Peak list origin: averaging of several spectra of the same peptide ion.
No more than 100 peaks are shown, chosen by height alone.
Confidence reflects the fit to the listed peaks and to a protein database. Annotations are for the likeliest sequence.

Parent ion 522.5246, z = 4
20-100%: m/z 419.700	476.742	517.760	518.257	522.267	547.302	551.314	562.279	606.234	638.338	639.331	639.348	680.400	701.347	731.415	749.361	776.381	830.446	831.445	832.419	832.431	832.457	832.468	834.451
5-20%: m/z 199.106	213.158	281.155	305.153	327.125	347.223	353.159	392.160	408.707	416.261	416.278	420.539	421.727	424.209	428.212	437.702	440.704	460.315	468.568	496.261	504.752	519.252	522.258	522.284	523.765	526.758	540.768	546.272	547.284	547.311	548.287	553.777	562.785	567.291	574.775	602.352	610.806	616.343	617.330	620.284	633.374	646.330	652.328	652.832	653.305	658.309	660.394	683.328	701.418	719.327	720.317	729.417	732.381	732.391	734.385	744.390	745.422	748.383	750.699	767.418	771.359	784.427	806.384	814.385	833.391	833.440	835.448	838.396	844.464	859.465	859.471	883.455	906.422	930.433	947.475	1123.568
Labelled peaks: 551.314 y5, 638.338 y6 +S, 744.390 y14^2, 701.347 b6, 838.396 b7 +H, 419.700 b7^2, 526.758 b9^2 +LT, 1123.568 b10 +A, 562.279 b10^2, 610.806 b11^2 +P, 748.383 y7-H2O, 749.361 y7-NH3, 947.475 y9-NH3, 616.343 y12-H2O^2, 683.328 b6-H2O, 517.760 b9-H2O^2, 553.777 b10-NH3^2, 652.328 b12-H2O^2, 652.832 b12-NH3^2, 518.257 b9-H2O^2 isotope, 562.785 b10^2 isotope, 639.331 y6 isotope, 639.348 y6 isotope
Call: KDEINTHLTAPTQSGLFSK
Assignment confidence: 0.90
Modified residues: none | Elemental formula: C91H147N25O31 | Monoisotopic mass: 2086.0695 Da | Share of listed intensity explained: 31% | Order not fixed by the main ion series: K1-N5, L8-T9, T12-Q13, G15-K19

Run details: Species: Zea mays. Fragmentation | CID.